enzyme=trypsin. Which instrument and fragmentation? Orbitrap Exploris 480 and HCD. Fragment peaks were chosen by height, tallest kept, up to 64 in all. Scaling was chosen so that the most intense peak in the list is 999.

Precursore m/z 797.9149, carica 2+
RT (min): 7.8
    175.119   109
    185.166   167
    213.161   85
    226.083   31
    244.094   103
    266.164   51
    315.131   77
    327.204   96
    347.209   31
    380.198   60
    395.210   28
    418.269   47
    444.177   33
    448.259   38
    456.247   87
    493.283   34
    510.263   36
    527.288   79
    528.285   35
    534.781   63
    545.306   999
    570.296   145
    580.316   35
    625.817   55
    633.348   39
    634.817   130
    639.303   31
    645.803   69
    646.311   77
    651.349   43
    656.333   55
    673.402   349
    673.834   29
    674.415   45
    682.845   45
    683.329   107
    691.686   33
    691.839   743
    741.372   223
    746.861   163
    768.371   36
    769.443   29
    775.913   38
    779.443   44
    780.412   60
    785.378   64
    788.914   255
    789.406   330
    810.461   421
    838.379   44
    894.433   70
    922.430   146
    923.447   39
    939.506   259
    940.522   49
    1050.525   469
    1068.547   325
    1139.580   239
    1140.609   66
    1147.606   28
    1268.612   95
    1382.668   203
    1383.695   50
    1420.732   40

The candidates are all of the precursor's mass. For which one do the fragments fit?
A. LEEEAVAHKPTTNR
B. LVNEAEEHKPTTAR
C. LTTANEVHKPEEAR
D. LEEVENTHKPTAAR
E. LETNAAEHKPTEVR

Option B. b and y ion matches: 3 for A, 24 for B, 3 for C, 3 for D and 3 for E.

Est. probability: 99%
Ion assignments:
- y5, 545.306
- y12^2+, 691.839
- b9, 1050.525
- y7, 810.461
- y6, 673.402
- precursor-17^2+, 789.406
- y9, 1068.547
- y8, 939.506
- precursor-18^2+, 788.914
- y10, 1139.580
- y13^2+, 741.372
- y12, 1382.668
- a2, 185.166
- b8, 922.430
- y10^2+, 570.296
- y11^2+, 634.817
- y1, 175.119
- y12-17^2+, 683.329
- NE internal, 244.094
- b3, 327.204
- y11, 1268.612
- b4, 456.247
- b2, 213.161
- b5, 527.288
- NEA internal, 315.131
- a8, 894.433
- b7, 785.378
- y9^2+, 534.781
- b6, 656.333
- y11-18^2+, 625.817
- HK internal, 266.164
- y4, 448.259
- b5-17, 510.263
- y5-17, 528.285
- NEAE internal, 444.177
- b6-17, 639.303
- y3, 347.209
- NE-18 internal, 226.083